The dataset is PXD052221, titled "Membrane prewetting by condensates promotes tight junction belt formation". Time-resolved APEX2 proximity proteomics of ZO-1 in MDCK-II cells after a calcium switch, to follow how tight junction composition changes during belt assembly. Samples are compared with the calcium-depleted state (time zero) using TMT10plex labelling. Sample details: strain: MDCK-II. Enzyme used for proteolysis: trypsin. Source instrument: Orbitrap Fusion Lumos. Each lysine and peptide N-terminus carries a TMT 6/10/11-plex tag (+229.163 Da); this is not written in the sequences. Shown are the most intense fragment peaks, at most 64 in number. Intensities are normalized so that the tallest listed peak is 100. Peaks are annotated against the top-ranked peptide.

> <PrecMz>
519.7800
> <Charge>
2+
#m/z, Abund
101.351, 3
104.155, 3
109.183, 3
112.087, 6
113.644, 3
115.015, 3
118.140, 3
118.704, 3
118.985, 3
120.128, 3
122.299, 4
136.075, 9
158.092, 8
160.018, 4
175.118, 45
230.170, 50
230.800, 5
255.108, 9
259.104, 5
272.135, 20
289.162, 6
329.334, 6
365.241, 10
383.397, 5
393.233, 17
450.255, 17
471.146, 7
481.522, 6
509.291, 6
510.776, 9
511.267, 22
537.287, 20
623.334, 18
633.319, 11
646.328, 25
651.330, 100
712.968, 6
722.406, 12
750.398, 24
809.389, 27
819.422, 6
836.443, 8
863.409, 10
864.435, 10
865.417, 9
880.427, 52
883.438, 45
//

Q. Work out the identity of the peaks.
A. 175.12 [y1], 289.16 [y2], 646.33 [y6], 393.23 [b1], 450.26 [b2], 537.29 [b3], 651.33 [b4], 750.40 [b5], 864.44 [b6], 158.09 [y1-NH3], 272.14 [y2-NH3], 633.32 [b4-H2O], 365.24 [a1], 509.29 [a3], 623.33 [a4], 722.41 [a5], 836.44 [a6], 510.78 [p-H2O 2+], 511.27 [p-NH3 2+], 259.10 [GSN internal], 112.09 [imm. R-NH3], 136.08 [imm. Y], 230.17 [intact tag]

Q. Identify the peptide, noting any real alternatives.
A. YGSNVNR
Conf.: confident, 99%

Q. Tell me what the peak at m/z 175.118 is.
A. Peak m/z 175.118 -> y1: the last residue (R), charge 1+.

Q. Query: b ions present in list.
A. b1, b2, b3, b4, b5 and b6.

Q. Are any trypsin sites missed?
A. None.

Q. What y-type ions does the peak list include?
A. y1, y2 and y6.